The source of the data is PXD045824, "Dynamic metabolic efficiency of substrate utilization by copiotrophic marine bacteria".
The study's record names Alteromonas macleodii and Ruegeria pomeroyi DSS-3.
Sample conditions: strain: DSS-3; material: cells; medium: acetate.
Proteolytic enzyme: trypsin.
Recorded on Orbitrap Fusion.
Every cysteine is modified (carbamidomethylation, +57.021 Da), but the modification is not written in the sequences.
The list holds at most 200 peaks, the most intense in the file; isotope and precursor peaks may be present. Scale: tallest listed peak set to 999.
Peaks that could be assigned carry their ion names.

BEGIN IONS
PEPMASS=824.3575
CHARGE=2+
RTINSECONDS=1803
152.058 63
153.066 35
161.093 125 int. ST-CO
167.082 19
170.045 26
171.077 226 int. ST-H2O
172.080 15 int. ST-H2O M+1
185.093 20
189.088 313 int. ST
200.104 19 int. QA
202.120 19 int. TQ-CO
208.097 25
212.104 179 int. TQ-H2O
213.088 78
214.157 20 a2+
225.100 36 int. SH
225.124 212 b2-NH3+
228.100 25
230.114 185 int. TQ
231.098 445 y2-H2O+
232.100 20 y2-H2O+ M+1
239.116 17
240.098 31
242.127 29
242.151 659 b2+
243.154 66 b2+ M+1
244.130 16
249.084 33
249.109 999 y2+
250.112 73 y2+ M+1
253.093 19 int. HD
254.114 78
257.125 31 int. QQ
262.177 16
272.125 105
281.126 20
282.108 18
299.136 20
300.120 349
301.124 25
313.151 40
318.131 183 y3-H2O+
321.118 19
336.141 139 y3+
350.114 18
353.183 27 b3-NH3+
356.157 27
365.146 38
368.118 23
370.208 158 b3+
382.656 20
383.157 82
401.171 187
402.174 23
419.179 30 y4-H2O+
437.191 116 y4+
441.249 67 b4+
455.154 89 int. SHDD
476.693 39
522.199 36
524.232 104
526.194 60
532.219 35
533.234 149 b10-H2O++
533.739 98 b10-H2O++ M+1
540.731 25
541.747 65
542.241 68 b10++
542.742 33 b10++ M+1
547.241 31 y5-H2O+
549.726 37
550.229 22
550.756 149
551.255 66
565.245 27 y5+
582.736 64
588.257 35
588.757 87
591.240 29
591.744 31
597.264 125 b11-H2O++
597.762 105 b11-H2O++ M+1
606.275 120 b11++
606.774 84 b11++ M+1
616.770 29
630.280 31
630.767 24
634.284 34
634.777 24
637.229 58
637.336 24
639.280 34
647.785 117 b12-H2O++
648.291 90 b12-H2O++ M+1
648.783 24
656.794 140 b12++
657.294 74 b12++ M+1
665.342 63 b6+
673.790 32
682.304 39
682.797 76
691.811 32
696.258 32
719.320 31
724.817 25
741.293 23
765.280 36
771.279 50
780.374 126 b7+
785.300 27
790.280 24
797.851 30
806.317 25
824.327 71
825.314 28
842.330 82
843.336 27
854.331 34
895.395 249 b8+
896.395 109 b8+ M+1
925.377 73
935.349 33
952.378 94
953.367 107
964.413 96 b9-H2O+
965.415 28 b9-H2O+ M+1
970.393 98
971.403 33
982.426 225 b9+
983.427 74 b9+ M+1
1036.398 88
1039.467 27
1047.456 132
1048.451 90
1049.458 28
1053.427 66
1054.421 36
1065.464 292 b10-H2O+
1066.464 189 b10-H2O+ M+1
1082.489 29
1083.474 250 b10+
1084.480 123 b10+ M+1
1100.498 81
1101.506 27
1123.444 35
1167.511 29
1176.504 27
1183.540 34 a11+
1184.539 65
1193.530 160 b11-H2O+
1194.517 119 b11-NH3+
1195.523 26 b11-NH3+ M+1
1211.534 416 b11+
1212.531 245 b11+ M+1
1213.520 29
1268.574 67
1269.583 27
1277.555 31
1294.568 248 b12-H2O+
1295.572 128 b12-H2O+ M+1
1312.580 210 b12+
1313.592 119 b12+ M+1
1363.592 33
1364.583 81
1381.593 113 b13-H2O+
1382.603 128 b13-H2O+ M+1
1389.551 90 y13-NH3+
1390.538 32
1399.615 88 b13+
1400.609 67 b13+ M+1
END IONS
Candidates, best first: {"LQQASHDDSTQTSTE": "secure, 99%"}
Mods: none
Theoretical neutral mass: 1646.7020 Da
Precursor error: -0.9 ppm
Bonds covered: 11 of 14
Stretches of unproven order: L1-Q2, S5-H6, T14-E15